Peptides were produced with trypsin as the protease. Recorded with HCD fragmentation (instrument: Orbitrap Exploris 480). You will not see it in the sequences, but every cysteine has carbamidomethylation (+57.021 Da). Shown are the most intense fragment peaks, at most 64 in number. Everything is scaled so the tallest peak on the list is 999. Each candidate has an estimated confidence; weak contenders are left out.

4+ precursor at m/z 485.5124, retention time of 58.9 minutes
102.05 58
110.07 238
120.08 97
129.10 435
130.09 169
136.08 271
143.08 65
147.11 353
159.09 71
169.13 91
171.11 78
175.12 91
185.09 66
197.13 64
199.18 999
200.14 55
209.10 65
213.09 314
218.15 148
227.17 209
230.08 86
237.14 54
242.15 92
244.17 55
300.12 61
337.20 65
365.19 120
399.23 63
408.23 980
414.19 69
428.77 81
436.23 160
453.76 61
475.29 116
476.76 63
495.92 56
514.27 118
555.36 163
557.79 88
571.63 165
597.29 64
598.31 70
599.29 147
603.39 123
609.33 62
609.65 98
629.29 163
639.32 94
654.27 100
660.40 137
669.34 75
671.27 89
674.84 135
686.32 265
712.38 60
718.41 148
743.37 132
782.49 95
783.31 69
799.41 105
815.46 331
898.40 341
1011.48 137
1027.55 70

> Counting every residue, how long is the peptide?
19 residues in total.

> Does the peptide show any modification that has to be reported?
Negative.

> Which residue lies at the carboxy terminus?
It is lysine (K).

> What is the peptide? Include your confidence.
#1 LLGAVHAYSPDPDKSAVAK (confidence 99%)

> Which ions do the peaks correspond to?
- 110.07: immonium H
- 129.10: y1-H2O
- 130.09: y1-NH3
- 136.08: immonium Y
- 147.11: y1
- 171.11: LG internal
- 185.09: SP internal
- 199.18: a2
- 200.14: y2-H2O
- 209.10: HA internal
- 213.09: PD internal
- 218.15: y2
- 227.17: b2
- 237.14: VH internal
- 242.15: LGA internal
- 300.12: SPD internal
- 365.19: GAVH internal
- 399.23: y8-H2O++
- 408.23: y8++
- 475.29: y5
- 495.92: y14+++
- 514.27: y10++
- 557.79: y11++
- 571.63: y17+++
- 598.31: b18+++
- 603.39: y6
- 609.33: y18+++
- 639.32: y12++
- 674.84: y13++
- 718.41: y7
- 743.37: y14++
- 815.46: y8
- 1027.55: y10